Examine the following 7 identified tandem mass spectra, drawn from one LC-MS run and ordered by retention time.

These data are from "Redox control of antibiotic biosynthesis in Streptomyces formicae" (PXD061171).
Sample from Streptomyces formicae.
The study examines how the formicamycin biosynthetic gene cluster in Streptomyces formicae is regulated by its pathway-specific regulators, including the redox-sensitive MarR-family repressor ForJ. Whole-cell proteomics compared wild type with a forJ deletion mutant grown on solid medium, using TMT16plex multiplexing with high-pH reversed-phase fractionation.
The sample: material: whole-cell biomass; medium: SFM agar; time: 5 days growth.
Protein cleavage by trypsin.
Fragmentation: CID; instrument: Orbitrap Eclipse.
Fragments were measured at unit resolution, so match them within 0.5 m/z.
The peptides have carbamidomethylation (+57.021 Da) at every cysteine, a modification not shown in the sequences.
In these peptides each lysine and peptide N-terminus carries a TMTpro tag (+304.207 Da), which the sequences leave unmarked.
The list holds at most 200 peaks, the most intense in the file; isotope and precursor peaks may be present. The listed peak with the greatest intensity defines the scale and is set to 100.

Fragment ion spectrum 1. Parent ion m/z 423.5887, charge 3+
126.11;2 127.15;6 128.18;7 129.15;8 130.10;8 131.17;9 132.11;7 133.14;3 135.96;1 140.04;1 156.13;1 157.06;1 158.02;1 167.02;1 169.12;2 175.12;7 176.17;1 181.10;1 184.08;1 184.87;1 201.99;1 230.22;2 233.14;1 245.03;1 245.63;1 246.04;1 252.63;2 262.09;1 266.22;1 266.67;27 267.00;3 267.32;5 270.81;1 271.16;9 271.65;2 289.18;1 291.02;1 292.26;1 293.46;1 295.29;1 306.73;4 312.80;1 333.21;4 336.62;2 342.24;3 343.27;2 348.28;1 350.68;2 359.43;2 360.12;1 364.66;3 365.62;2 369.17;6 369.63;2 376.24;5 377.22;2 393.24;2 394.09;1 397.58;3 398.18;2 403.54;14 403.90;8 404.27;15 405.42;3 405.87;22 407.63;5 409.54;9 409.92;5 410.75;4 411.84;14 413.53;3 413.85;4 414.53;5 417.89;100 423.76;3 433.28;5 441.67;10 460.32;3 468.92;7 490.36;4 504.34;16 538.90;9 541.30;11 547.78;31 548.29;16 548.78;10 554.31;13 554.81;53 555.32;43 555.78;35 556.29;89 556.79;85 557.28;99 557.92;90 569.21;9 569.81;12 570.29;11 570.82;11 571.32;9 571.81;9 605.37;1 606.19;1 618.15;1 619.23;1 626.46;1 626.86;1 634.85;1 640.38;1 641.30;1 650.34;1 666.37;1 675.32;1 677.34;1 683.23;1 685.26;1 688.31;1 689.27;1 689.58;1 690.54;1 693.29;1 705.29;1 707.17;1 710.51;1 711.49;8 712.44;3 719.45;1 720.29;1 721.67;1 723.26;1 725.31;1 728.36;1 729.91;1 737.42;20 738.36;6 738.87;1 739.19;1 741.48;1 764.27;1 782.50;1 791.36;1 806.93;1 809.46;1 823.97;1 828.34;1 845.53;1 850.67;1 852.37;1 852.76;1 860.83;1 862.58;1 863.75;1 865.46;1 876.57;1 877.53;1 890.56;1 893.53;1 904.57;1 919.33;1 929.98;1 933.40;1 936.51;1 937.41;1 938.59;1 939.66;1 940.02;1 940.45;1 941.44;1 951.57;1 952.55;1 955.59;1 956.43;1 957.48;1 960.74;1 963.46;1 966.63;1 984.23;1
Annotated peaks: 175.12 (y1) | 266.67 (b2++) | 271.16 (y5++) | 333.21 (y3) | 364.66 (b4++) | 369.17 (y7++) | 376.24 (b1) | 404.27 (y4) | 405.42 (y4 13C) | 417.89 (precursor-H2O+++) | 433.28 (b5++) | 468.92 (b6++) | 504.34 (b7++ or a2) | 538.90 (b8-H2O++) | 541.30 (y5) | 547.78 (b8++) | 737.42 (y7) | 738.36 (y7 13C)
ID: ARPVHAASR
Confidence: 99%

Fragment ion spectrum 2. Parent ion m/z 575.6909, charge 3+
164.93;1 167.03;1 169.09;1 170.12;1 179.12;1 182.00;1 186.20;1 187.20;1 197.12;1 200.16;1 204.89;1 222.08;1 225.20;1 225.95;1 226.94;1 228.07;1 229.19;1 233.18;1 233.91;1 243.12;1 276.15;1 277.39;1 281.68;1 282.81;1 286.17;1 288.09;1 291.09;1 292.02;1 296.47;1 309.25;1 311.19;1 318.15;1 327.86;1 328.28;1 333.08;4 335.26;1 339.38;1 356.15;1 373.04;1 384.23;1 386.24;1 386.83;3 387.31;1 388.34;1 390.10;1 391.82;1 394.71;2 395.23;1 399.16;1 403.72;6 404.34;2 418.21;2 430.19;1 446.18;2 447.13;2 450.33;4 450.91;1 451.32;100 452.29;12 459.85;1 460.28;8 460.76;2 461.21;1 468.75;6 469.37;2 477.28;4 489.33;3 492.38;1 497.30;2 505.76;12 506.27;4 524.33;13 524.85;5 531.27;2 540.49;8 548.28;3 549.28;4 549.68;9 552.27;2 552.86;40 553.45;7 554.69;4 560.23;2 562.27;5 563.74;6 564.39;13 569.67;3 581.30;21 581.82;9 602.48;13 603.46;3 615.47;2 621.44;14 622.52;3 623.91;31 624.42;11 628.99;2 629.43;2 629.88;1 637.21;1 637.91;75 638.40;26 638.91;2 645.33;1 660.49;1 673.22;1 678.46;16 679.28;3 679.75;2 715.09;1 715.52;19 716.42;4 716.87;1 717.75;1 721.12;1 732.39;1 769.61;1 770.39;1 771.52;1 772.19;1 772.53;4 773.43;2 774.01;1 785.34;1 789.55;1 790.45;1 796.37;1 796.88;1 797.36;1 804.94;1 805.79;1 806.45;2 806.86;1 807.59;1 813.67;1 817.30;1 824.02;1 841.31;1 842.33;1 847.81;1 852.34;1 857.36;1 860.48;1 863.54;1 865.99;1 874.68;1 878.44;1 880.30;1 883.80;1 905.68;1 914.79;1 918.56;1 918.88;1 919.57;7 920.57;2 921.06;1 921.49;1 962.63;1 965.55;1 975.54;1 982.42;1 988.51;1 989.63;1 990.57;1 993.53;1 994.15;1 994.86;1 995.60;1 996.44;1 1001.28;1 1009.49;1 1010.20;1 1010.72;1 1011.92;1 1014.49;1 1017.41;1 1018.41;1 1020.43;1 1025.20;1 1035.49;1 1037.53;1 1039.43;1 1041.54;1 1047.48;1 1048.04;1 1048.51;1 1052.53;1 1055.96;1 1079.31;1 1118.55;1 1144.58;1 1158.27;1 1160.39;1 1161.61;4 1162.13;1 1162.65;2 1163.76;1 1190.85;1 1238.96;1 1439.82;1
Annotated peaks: 386.83 (b5++) | 403.72 (y5++) | 451.32 (y1) | 452.29 (y1 13C) | 460.28 (b6++) | 477.28 (y6++) | 489.33 (b2) | 505.76 (y7++) | 524.33 (b7++) | 552.86 (b8++) | 562.27 (y8++) | 564.39 (y2) | 581.30 (b9++) | 602.48 (b3) | 621.44 (y3) | 622.52 (y3 13C) | 628.99 (b10-H2O++) | 637.91 (b10++) | 678.46 (y4) | 679.28 (y4 13C) | 715.52 (b4) | 716.42 (b4 13C) | 772.53 (b5) | 773.43 (b5 13C) | 919.57 (b6) | 920.57 (b6 13C) | 1161.61 (b9)
ID: LAIIGM(ox)QGGIK
Confidence: 99%

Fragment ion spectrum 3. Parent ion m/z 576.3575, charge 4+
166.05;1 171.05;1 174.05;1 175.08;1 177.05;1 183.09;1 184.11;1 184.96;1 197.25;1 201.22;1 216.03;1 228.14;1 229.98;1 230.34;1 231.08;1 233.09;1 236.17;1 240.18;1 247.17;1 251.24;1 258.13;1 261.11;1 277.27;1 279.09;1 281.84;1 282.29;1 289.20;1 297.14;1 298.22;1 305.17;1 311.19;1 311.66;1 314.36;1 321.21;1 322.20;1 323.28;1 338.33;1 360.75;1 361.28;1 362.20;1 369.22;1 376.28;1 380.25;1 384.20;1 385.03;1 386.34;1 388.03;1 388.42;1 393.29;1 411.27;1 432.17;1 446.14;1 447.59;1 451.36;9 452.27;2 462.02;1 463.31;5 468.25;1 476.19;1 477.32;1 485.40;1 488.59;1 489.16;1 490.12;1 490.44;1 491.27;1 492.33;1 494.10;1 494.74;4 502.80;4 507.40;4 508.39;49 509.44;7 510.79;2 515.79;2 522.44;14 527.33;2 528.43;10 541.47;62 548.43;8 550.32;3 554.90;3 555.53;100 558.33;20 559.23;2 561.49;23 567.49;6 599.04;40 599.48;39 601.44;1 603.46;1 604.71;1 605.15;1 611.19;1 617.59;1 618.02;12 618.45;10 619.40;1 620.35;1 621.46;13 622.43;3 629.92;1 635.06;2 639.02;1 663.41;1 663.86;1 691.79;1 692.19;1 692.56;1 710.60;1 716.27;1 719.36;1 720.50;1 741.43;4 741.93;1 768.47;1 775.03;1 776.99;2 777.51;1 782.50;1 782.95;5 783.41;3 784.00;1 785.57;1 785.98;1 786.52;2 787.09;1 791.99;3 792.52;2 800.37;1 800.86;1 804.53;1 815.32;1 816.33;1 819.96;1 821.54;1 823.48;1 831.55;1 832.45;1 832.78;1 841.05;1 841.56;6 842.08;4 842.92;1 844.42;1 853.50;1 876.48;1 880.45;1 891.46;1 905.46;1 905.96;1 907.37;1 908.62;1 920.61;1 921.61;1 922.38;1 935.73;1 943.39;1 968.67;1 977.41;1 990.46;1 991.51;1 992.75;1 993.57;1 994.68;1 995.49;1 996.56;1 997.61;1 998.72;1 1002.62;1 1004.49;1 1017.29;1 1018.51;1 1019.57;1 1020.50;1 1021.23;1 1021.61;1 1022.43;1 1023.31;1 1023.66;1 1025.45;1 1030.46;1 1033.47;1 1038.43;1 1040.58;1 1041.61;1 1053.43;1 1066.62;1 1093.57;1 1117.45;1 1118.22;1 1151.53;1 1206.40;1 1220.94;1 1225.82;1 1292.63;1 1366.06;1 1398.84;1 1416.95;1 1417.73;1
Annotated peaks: 451.36 (y1) | 452.27 (y1 13C) | 508.39 (y2) | 509.44 (y2 13C) | 541.47 (b2-NH3) | 558.33 (b2) | 559.23 (b2 13C) | 621.46 (y3) | 622.43 (y3 13C) | 741.43 (b12++) | 782.95 (b13-H2O++) | 791.99 (b13++) | 841.56 (b14++)
ID: RPVAEANLLGGVTVLGK
Confidence: 90%

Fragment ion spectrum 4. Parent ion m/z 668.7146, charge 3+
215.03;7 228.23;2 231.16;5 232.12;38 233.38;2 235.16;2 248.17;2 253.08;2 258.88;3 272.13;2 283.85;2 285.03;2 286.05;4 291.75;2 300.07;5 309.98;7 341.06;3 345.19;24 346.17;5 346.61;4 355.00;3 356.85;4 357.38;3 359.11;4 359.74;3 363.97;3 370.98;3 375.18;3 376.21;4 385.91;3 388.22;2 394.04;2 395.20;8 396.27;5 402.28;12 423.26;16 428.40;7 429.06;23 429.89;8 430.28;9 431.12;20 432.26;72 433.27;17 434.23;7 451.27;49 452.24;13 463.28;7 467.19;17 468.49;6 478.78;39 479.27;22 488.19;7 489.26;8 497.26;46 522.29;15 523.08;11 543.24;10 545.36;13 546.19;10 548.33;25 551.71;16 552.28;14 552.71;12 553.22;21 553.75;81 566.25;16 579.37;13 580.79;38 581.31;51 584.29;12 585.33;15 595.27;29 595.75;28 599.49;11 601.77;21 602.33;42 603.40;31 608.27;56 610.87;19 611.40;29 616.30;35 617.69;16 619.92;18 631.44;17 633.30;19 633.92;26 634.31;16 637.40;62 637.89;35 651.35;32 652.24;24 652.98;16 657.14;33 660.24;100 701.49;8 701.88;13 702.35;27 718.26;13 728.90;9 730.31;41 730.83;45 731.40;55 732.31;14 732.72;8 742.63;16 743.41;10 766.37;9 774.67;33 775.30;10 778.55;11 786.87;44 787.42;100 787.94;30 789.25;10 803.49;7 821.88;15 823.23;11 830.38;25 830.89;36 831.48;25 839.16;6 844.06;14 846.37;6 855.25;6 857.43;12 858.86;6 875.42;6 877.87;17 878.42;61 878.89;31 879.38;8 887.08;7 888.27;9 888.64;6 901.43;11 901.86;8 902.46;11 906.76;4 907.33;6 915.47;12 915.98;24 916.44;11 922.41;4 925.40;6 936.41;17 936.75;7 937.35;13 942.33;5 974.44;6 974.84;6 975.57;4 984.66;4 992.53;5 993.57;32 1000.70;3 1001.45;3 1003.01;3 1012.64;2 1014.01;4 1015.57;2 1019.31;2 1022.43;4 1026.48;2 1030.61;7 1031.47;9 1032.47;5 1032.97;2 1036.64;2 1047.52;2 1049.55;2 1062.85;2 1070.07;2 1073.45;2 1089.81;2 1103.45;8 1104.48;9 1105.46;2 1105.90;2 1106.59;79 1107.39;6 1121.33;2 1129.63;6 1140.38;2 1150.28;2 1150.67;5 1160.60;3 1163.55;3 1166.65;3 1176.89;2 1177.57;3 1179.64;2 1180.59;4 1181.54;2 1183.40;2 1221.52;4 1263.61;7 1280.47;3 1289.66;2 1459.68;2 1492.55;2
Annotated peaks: 232.12 (y2) | 345.19 (y3) | 376.21 (b1) | 432.26 (y4) | 433.27 (y4 13C) | 451.27 (y9++) | 545.36 (y5) | 552.28 (b8++) | 581.31 (b9++) | 584.29 (y6-H2O) | 585.33 (y6-NH3) | 602.33 (y6) | 637.40 (b10++) | 701.88 (b11++) | 730.83 (b12++) | 731.40 (y7) | 732.31 (y7 13C) | 787.42 (b13++) | 830.89 (b14++) | 857.43 (b6-H2O) | 875.42 (b6) | 901.43 (y9) | 915.47 (b16++) | 974.44 (b7) | 1030.61 (y10) | 1103.45 (b8) | 1129.63 (y11) | 1160.60 (b9)
ID: AVEIASVEGLEGLSLGR
Confidence: 90%

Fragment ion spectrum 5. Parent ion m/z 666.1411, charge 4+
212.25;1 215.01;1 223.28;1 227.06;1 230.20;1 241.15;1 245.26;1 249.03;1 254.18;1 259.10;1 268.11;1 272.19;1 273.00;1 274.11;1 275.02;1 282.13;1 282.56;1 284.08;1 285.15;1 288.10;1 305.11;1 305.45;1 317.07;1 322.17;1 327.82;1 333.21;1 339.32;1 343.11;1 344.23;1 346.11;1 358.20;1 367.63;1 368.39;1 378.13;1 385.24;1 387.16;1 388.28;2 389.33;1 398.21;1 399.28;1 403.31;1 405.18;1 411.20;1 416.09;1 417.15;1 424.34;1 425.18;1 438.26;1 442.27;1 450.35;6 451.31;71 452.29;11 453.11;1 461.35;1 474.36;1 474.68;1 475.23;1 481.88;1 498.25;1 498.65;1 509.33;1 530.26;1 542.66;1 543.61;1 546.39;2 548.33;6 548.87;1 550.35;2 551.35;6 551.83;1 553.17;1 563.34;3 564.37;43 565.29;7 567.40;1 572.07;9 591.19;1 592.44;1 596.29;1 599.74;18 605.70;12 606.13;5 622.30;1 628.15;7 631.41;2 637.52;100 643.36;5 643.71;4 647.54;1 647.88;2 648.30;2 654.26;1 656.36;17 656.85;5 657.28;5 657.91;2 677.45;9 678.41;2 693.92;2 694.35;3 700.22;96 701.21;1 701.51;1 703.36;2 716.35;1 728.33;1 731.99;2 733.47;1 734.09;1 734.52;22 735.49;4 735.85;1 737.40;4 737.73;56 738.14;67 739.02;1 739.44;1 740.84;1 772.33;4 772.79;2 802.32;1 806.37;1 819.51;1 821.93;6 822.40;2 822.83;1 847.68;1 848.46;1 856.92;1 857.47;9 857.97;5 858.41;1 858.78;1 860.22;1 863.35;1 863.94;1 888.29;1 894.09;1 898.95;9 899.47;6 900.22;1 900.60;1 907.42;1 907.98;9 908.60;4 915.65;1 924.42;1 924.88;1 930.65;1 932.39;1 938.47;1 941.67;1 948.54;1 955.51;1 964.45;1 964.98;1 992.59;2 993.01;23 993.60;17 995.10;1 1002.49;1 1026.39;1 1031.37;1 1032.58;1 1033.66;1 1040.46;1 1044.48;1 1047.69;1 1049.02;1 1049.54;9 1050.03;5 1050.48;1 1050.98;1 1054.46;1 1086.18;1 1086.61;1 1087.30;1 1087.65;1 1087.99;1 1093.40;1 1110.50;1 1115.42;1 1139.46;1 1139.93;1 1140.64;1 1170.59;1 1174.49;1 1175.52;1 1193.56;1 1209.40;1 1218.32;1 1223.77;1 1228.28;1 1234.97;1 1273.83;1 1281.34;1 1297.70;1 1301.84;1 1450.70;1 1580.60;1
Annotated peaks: 451.31 (y1) | 452.29 (y1 13C) | 564.37 (y2) | 565.29 (y2 13C) | 677.45 (y3) | 678.41 (y3 13C) | 734.52 (y4) | 735.49 (y4 13C) | 772.33 (b11++) | 821.93 (b12++) | 857.47 (b13++) | 898.95 (b14-H2O++) | 907.98 (b14++) | 993.01 (b16++) | 1049.54 (b17++)
ID: NRGEPLDDLTQVATIGLIK
Confidence: 99%

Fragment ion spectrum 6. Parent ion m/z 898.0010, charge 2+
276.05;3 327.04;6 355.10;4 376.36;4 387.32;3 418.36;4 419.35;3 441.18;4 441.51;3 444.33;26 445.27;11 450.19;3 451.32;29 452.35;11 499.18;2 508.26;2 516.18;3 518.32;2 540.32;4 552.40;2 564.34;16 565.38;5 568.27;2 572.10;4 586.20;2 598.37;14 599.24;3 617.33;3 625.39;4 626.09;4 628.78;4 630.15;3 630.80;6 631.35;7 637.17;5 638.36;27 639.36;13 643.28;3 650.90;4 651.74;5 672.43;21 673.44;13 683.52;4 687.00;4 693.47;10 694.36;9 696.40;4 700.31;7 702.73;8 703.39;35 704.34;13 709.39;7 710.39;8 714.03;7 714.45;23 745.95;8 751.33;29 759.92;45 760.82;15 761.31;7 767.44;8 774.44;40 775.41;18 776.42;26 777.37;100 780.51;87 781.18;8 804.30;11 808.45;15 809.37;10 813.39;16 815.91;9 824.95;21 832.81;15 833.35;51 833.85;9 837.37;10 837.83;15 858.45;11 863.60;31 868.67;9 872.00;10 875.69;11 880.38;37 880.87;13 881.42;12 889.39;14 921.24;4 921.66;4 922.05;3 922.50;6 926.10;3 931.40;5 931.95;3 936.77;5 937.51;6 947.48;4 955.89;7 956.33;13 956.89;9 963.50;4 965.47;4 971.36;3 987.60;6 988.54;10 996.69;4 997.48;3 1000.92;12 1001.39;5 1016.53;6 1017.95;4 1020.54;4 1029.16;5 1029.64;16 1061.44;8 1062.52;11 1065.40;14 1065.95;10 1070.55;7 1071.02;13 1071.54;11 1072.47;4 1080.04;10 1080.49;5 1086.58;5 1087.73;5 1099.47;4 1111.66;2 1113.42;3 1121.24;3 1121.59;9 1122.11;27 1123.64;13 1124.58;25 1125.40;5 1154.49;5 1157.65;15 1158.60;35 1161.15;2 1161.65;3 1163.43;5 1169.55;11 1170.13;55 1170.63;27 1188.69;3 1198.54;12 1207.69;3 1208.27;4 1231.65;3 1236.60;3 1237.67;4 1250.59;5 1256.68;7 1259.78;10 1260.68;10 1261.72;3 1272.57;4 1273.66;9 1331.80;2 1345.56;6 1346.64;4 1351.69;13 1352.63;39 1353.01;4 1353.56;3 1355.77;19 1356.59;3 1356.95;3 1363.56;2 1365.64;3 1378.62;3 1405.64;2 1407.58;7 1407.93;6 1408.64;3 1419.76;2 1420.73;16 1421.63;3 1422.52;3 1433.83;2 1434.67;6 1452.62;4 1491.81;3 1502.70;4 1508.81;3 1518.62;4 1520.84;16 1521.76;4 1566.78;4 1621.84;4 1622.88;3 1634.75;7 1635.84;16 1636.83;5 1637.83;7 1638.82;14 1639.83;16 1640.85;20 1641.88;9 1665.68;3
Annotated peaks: 376.36 (b1) | 387.32 (y3) | 444.33 (y4) | 638.36 (b3) | 639.36 (b3 13C) | 672.43 (y6) | 709.39 (b4) | 780.51 (a5) | 808.45 (b5) | 809.37 (b5 13C) | 921.66 (b6) | 987.60 (y9) | 1086.58 (y10) | 1123.64 (b8) | 1157.65 (y11) | 1236.60 (b9) | 1351.69 (b10) | 1419.76 (y13)
ID: AFDAVLSDLDGVIR
Confidence: 90%

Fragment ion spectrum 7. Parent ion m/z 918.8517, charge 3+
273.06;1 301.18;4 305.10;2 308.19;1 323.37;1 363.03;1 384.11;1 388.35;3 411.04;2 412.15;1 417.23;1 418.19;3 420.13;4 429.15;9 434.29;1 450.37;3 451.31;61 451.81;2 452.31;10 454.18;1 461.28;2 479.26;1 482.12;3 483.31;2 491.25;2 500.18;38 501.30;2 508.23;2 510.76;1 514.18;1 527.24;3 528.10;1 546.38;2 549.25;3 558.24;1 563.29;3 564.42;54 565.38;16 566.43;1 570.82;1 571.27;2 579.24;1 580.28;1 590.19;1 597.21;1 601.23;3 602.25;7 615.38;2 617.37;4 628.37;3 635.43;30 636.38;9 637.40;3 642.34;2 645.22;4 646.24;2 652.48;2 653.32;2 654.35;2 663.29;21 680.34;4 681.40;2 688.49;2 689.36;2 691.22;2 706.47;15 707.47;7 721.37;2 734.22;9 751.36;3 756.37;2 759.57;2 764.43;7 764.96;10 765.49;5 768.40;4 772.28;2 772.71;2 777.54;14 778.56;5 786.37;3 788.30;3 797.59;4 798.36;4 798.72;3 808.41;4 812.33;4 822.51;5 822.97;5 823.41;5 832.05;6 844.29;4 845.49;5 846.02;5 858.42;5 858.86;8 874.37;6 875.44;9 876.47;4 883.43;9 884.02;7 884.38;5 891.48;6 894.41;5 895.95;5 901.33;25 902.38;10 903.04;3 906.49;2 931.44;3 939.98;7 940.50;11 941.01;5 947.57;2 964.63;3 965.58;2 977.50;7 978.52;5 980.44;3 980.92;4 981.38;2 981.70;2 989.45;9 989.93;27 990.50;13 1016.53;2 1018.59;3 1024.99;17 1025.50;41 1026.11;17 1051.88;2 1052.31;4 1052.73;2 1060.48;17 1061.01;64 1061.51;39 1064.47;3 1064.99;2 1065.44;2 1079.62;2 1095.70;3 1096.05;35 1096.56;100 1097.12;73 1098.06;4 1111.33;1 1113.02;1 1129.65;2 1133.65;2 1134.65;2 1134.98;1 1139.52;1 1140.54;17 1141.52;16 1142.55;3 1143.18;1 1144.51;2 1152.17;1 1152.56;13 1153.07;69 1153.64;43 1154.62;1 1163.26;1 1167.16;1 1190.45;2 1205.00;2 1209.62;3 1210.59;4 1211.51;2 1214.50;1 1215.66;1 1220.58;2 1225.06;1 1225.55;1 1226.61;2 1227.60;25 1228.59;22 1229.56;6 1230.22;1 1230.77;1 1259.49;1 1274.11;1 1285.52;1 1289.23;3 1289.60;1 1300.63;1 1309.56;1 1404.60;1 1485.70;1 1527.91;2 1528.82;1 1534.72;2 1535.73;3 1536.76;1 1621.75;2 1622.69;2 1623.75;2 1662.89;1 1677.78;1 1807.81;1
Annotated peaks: 418.19 (b1) | 451.31 (y1) | 546.38 (y2-H2O) | 564.42 (y2) | 635.43 (y3) | 636.38 (y3 13C) | 680.34 (b3) | 681.40 (b3 13C) | 706.47 (y4) | 707.47 (y4 13C) | 764.96 (y12++) | 777.54 (y5) | 778.56 (y5 13C) | 906.49 (b5) | 939.98 (b14++) | 947.57 (y7) | 977.50 (b6) | 978.52 (b6 13C) | 989.45 (y16++ or b15++) | 1025.50 (b16++) | 1061.01 (b17++) | 1095.70 (y18++) | 1096.56 (b18++) | 1133.65 (y8) | 1134.65 (y8 13C) | 1140.54 (b7) | 1153.07 (b19++) | 1209.62 (b8-H2O) | 1227.60 (b8) | 1228.59 (b8 13C) | 1621.75 (b12) | 1622.69 (b12 13C)
ID: IFDPEAYSPPLSWAVAAALK
Confidence: 99%